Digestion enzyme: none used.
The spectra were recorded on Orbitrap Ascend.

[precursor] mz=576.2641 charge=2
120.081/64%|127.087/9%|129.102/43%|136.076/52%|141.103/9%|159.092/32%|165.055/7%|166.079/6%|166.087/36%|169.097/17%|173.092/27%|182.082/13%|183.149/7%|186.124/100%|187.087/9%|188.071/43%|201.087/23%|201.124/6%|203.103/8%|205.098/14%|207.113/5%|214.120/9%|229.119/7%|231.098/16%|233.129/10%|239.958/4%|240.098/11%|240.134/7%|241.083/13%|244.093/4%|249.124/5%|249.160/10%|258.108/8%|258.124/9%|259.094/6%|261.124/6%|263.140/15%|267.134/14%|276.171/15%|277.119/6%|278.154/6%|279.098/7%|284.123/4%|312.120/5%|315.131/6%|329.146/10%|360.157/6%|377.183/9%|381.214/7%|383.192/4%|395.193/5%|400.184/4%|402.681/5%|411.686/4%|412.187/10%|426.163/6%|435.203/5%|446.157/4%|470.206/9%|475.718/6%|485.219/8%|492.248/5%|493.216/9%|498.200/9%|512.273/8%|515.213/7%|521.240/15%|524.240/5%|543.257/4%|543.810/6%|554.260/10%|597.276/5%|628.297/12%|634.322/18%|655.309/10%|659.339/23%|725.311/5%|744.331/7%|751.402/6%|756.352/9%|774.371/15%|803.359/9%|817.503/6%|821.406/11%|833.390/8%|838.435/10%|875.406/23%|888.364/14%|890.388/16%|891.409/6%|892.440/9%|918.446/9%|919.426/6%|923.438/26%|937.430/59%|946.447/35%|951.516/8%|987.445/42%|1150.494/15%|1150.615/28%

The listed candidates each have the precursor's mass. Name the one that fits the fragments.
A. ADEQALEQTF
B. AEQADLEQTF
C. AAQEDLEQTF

Choice B (AEQADLEQTF).

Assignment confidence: 0.99
Explained peaks:
mz,ion
120.081,F immonium
166.087,y1+
173.092,a2+
201.087,b2+
249.124,y2-H2O+
267.134,y2+
312.120,b3-NH3+
329.146,b3+
377.183,y3-H2O+
395.193,y3+
400.184,b4+
515.213,b5+
524.240,y4+
628.297,b6+
Another precursor seems to contribute: AELSEQIKSF (2+, m/z 576.30): y3+ 381.214, y6+ 751.402, y7+ 838.435, y8+ 951.516